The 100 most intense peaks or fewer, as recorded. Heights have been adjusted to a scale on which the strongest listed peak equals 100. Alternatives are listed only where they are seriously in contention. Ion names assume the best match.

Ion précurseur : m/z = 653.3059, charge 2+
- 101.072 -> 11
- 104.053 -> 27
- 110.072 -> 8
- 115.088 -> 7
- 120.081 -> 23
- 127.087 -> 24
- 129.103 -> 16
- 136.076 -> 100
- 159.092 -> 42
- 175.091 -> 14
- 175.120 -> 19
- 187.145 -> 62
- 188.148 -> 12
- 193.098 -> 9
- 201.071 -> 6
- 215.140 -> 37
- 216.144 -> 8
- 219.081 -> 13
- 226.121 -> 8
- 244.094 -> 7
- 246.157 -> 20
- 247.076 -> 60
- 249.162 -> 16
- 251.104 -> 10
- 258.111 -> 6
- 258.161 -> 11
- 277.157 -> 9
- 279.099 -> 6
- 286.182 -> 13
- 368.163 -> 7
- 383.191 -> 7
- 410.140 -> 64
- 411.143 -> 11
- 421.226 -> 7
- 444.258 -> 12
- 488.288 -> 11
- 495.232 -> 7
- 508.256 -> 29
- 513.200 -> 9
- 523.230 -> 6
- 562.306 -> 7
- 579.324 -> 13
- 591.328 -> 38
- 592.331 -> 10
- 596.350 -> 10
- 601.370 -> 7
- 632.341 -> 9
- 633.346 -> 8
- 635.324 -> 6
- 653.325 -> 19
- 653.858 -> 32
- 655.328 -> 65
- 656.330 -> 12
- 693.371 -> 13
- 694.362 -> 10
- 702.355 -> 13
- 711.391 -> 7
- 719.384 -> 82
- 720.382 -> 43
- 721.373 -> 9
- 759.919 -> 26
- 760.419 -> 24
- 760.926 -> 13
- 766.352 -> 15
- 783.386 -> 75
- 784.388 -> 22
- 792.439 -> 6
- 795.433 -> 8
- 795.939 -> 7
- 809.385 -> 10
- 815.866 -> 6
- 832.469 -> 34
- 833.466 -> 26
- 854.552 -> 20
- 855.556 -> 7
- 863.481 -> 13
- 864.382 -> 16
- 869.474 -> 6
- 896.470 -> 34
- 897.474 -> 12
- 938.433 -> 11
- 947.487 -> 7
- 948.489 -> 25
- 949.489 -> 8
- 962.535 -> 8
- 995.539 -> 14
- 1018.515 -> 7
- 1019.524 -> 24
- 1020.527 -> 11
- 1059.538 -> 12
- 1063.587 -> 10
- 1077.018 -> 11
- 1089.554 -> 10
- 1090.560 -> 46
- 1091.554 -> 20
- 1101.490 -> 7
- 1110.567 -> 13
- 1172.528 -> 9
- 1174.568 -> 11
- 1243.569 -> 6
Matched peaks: 175.120 -> y1, 421.226 -> y3, 508.256 -> y4, 655.328 -> y5, 783.386 -> y6, 896.470 -> y7, 1059.538 -> y8, 1174.568 -> y9, 247.076 -> b2, 410.140 -> b3, 523.230 -> b4, 444.258 -> y4-CH4SO, 591.328 -> y5-CH4SO, 719.384 -> y6-CH4SO, 383.191 -> y6-H2O(2+), 832.469 -> y7-CH4SO, 995.539 -> y8-CH4SO, 1110.567 -> y9-CH4SO, 219.081 -> a2, 495.232 -> a4, 101.072 -> Imm-Q, 104.053 -> Imm-M, 120.081 -> Imm-F, 136.076 -> Imm-Y, 411.143 -> b3 M+1, 592.331 -> y5-CH4SO M+1, 656.330 -> y5 M+1, 720.382 -> y6-CH4SO M+1, 784.388 -> y6 M+1, 833.466 -> y7-CH4SO M+1, 897.474 -> y7 M+1
Assignment: MDYLQFSVM[Oxidation]R 0.99
Monoisotopic mass: 1304.5893 Da
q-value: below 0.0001
Order taken from the database: V8-M9
Another precursor seems to contribute: AMWVNPWNDPSIKPHSYAAYEDDFREK, charge 5, m/z 654.11; its peaks: 579.324 -> y4, 809.385 -> y6, 938.433 -> y7, 1101.490 -> y8, 1172.528 -> y9, 1243.569 -> y10

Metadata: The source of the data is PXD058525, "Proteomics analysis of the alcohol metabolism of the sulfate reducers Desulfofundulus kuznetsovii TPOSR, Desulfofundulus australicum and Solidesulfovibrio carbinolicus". Conditions of this sample: material: cells; genotype: wild type; treatment: electron donor: methanol; dose: 20 mM; medium: sulfate basal medium with cobalt and vitamin B12; time: mid-exponential phase. For digestion, trypsin was used. The peptide ions were fragmented by HCD; the mass spectrometer was Orbitrap Exploris 480.